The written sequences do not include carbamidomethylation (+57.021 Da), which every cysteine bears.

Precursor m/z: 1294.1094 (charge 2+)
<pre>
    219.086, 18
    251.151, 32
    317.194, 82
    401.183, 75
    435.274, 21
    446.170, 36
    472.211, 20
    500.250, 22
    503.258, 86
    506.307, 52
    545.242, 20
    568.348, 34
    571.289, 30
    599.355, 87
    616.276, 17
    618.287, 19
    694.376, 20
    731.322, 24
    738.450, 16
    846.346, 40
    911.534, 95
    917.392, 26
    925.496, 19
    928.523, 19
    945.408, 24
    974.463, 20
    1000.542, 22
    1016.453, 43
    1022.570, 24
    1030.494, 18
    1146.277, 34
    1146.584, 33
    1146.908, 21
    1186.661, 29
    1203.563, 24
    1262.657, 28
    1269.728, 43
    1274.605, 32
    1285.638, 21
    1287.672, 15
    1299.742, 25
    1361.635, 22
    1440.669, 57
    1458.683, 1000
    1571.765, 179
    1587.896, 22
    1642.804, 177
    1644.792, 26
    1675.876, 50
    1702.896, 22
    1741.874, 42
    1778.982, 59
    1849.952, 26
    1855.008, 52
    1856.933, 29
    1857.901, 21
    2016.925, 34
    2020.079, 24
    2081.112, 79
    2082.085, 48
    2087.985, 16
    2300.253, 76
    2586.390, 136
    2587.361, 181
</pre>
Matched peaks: 317.194 y3, 503.258 y5, 618.287 y6, 974.463 y9, 1203.563 y11, 1274.605 y12, 1361.635 y13, 1458.683 y14, 1571.765 y15, 1642.804 y16, 1741.874 y17, 2016.925 y19, 2087.985 y20, 401.183 b3, 500.250 b4, 571.289 b5, 731.322 b6, 846.346 b7, 945.408 b8, 1016.453 b9, 1440.669 y14-H2O, 446.170 DVAC internal
First choice: VWDVACDVALPSATQNELDADAAR
How sure: secure
Formula: C109H171N31O40S
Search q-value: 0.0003
From protein: Glutamate dehydrogenase (gdhA, A0ABY3YYN8)
Species: Streptomyces rimosus
Order not shown by the fragments: V1-D3, T14-Q15, N16-L18, A20-D21, A22-R24

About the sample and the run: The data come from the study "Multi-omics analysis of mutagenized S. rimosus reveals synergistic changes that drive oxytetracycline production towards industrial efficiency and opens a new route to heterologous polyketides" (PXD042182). Sample source (organism): Streptomyces rimosus subsp. rimosus. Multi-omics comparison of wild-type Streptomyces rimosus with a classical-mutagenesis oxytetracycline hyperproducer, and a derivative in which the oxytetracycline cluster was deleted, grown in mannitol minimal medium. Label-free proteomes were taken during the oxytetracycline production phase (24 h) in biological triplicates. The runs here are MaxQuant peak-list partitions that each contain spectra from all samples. Experimental condition: material: cells. Proteins were cut into peptides with trypsin. Recorded on Q Exactive HF. Multiply charged fragments may be listed at their singly charged m/z, since the data were charge-deconvoluted.